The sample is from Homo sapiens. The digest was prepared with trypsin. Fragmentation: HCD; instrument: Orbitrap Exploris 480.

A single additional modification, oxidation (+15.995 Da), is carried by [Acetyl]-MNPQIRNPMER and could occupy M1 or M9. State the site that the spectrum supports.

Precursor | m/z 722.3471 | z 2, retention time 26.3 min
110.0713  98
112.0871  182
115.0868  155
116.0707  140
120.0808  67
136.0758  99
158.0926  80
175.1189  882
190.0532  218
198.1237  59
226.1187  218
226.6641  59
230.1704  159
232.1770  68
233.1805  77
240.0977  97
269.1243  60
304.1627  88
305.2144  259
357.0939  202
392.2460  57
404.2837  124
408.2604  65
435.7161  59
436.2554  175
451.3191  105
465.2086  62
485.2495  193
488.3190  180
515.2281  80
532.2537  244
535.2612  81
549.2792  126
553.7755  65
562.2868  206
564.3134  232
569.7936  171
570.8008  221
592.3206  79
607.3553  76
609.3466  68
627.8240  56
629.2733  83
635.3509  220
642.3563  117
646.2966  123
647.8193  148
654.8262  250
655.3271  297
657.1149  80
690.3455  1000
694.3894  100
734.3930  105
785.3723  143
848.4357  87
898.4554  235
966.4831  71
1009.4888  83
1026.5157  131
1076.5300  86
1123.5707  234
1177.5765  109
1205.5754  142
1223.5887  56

The modification is assigned to M1: [Acetyl]-M[Oxidation]NPQIRNPMER. M1 accounts for b1 at 190.0532, y4 at 532.2537 and y9(2+) at 570.8008, which M9 cannot do.

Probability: 0.99
Peak annotations:
112.0871	imm. R-NH3
158.0926	y1-NH3
175.1189	y1
190.0532	b1
240.0977	b2-CH4SO
304.1627	y2
465.2086	b4-CH4SO
515.2281	y4-NH3
532.2537	y4
562.2868	y9-NH3(2+)
570.8008	y9(2+)
609.3466	int. PQIRN
627.8240	y10(2+)
629.2733	y5-NH3
646.2966	y5
690.3455	prec-CH4SO(2+)
734.3930	b6-CH4SO
785.3723	y6-NH3
848.4357	b7-CH4SO
898.4554	y7-NH3
1009.4888	b8
1026.5157	y8-NH3
1076.5300	b9-CH4SO
1123.5707	y9-NH3
1205.5754	b10-CH4SO